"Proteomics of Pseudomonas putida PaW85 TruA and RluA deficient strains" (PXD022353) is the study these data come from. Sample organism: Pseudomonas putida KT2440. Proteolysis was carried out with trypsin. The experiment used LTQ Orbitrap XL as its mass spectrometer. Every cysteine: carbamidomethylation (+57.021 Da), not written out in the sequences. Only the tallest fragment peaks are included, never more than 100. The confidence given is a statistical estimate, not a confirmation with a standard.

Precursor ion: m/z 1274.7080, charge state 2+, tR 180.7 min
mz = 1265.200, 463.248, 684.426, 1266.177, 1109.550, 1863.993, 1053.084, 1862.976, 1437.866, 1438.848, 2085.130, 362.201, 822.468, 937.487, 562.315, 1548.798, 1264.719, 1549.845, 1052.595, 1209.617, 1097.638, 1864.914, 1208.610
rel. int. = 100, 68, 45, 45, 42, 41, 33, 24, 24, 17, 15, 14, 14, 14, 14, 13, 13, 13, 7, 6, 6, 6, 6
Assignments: 362.201 -> y3, 463.248 -> y4, 562.315 -> y5, 822.468 -> y7, 937.487 -> y8, 1109.550 -> y10, 1208.610 -> y11, 684.426 -> b6, 1266.177 -> precursor-17^2+, 1209.617 -> y11 M+1
Candidate: ILTDKIGEKTQLVGDDLFVTNTK (90%)
Elemental formula: C113H190N28O38
Source protein: Enolase (eno, A0A2Z4RQ81)
Protein's organism: Pseudomonas putida
Observed mass: 2547.401 Da
Stretches of unproven order: I1-I6, G7-L12, G14-D15, L17-F18, N21-K23